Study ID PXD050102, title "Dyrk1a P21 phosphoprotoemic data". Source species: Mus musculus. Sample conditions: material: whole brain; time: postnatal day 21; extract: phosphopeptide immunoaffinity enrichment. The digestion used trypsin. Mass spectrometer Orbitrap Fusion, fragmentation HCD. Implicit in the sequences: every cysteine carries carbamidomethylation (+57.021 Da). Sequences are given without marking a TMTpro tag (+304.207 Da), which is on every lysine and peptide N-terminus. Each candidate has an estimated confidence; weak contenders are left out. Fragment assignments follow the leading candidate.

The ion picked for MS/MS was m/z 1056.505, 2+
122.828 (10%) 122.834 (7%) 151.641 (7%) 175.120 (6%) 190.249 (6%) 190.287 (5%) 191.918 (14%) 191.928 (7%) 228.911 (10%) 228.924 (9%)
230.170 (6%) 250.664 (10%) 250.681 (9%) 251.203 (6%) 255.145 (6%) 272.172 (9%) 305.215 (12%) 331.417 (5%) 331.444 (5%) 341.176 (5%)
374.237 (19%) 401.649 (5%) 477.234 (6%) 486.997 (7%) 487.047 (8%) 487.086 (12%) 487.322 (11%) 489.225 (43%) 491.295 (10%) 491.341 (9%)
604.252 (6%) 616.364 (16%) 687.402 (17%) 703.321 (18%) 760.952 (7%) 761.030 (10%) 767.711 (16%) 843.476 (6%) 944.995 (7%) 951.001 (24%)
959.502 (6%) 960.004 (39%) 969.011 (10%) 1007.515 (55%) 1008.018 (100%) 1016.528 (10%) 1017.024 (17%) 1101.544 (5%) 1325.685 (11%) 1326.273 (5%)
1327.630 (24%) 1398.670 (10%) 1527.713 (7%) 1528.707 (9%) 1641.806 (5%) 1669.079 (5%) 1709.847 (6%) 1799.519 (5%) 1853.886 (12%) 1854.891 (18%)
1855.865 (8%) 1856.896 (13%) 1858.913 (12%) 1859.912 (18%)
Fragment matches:
- 175.12: y1
- 255.15: y2-NH3
- 272.17: y2
- 305.22: tag ion
- 487.32: b2-H3PO4
- 489.23: y4
- 604.25: y5
- 616.36: b3-H3PO4
- 687.40: b4-H3PO4
- 703.32: y6
- 1007.52: precursor-H3PO4++
- 1008.02: precursor-H3PO4++ isotope
- 1101.54: y10
- 1327.63: y12
- 1398.67: y13
- 1527.71: y14
- 1528.71: y14 isotope
Putative IDs:
1) S[+79.9663]IEAPEVAIDVDGCPR 99%
Calculated monoisotopic mass: 2110.9931 Da
Intensity explained: 43%
Cleavages seen: 9 of 15
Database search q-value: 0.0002
Source protein: Calcium/manganese antiporter SLC30A10 (Slc30a10, Q3UVU3)
Location: 434-449
Organism: Mus musculus
Neutral mass: 2110.995 Da